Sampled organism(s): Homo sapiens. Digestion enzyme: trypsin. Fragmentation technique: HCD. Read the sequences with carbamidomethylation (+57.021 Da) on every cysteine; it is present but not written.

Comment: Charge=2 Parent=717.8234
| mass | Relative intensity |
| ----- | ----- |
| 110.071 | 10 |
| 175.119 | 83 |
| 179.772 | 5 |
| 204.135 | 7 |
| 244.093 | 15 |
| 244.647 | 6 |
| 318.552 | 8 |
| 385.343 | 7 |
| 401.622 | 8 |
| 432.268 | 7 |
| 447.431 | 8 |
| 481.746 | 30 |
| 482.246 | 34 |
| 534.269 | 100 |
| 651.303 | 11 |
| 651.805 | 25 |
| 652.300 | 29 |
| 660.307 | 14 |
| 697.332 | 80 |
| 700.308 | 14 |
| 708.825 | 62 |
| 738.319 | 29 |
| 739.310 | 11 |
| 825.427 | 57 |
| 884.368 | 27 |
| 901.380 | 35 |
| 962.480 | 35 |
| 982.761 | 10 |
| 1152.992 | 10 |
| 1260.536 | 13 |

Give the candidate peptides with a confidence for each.
DQNDHKYPFDR
Confidence: firm, 99%
Lower-ranked matches: none close

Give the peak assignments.
110.07: H immonium, 175.12: y1, 244.09: b2, 481.75: y7²⁺, 482.25: y7²⁺+i, 534.27: y4, 651.30: y10-H2O²⁺, 651.81: y10-NH3²⁺, 660.31: y10²⁺, 697.33: y5, 708.83: parent-H2O²⁺, 738.32: b6, 825.43: y6, 901.38: b7, 962.48: y7, 1260.54: b10